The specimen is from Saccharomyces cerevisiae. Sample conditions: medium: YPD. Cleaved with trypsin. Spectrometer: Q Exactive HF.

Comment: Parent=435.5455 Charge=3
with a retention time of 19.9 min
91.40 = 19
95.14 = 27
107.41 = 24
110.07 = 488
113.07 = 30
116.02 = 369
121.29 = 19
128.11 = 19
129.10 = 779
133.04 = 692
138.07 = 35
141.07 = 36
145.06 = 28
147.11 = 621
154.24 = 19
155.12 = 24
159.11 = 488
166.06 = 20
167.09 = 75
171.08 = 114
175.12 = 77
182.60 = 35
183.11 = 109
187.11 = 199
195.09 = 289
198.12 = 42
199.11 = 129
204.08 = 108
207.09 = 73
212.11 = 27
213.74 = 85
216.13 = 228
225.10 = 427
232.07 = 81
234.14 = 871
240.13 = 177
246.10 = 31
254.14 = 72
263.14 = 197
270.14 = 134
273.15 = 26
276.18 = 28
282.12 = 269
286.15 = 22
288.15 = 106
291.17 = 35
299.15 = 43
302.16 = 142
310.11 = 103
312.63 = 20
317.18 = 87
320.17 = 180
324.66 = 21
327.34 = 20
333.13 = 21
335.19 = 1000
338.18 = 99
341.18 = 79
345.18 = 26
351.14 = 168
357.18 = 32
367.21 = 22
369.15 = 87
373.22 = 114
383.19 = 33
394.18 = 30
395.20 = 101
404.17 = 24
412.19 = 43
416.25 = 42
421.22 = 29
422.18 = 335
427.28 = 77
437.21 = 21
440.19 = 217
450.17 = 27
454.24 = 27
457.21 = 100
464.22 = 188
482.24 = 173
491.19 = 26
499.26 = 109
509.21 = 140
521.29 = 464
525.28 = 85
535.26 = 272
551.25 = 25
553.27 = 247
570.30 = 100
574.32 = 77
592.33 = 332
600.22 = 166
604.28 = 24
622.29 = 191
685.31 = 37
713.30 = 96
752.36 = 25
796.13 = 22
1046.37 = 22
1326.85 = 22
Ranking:
1) ISHGSAC(cam)ASVTSK (99%)
Elemental formula: C52H89N17O20S
Peptide ends: one end was not made by the enzyme
Residues the ladder does not order: I1-H3, S9-V10
Fragment annotation: y1 147.11 | y2 234.14 | y3 335.19 | y5 521.29 | y6 592.33 | y7 752.36 | b3 338.18 | b4 395.20 | b5 482.24 | b6 553.27 | b7 713.30 | y1-H2O 129.10 | y2-H2O 216.13 | y3-H2O 317.18 | y4-H2O 416.25 | y6-H2O 574.32 | y6-NH3++ 288.15 | b2-H2O 183.11 | b3-H2O 320.17 | b5-H2O 464.22 | b6-H2O 535.26 | a4 367.21 | a5 454.24 | a6 525.28 | a7 685.31 | internal GS 145.06 | internal SV-CO 159.11 | internal HG-CO 167.09 | internal SV 187.11 | internal HG 195.09 | internal AC(cam)-CO 204.08 | internal SH-H2O 207.09 | internal SH 225.10 | internal AC(cam) 232.07 | internal SHG 282.12 | internal SHGS 369.15 | imm. H 110.07 | imm. C(cam) 133.04